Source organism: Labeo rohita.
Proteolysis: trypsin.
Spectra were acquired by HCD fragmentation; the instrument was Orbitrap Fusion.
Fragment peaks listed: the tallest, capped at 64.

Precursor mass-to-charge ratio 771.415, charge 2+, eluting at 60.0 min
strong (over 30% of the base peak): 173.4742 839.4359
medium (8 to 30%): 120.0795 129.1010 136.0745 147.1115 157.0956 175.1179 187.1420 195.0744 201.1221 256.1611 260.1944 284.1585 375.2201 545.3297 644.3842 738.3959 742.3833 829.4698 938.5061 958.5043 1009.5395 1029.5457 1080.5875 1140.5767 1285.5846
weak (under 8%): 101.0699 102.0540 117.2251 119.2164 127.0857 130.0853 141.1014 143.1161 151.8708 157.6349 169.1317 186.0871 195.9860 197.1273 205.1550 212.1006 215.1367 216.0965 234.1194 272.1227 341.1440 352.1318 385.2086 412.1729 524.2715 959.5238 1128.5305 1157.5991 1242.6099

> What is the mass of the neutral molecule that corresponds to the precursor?
1540.815 Da, from (m/z − 1.00728) × 2.

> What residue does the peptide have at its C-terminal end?
Lysine, symbol K.

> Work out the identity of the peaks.
1029.5457: y10
829.4698: y8
129.1010: a2
375.2201: y3
958.5043: y9
260.1944: y2
147.1115: y1
256.1611: b3
157.0956: b2
1140.5767: y11-NH3
130.0853: y1-NH3
1157.5991: y11
385.2086: b4
101.0699: Imm-Q
102.0540: Imm-E

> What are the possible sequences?
VGVEQAEGQGVIDLK
How sure: high, 99%

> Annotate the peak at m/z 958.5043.
m/z 958.5043 is labelled y9, which refers to the last 9 residues (EGQGVIDLK), charge 1+.

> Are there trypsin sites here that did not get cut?
Zero missed sites.

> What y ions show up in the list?
y1, y2, y3, y8, y9, y10 and y11.

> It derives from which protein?
Fumarylacetoacetate hydrolase domain-containing protein 2 (H4Q32_007058, A0ABQ8MF24), residues 48 to 62 (not unique: other genes encoding it, 1).